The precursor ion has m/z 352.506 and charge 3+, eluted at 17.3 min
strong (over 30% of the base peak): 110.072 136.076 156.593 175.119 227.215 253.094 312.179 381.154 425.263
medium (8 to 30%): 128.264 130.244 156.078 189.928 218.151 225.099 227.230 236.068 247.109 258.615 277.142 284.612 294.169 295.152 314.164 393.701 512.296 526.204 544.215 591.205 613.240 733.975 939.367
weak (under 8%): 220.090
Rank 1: DHQYSLHR (99%)
Matched intensity: 75% | Bonds covered: 7 of 7 | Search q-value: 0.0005 | Stretches of unproven order: none
Ion assignments: [(110.072, "imm H"), (136.076, "imm Y"), (156.593, "y2++"), (175.119, "y1"), (225.099, "a2"), (253.094, "b2"), (294.169, "y2-H2O"), (295.152, "y2-NH3"), (312.179, "y2"), (314.164, "y7+++"), (381.154, "b3"), (393.701, "y6-NH3++"), (425.263, "y3"), (512.296, "y4"), (526.204, "b4-H2O"), (544.215, "b4"), (613.240, "b5-H2O")]

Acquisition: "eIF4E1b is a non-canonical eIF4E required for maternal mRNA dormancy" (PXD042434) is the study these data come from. Species sampled: Danio rerio. Proteolytic enzyme: trypsin. Fragmentation mode: HCD.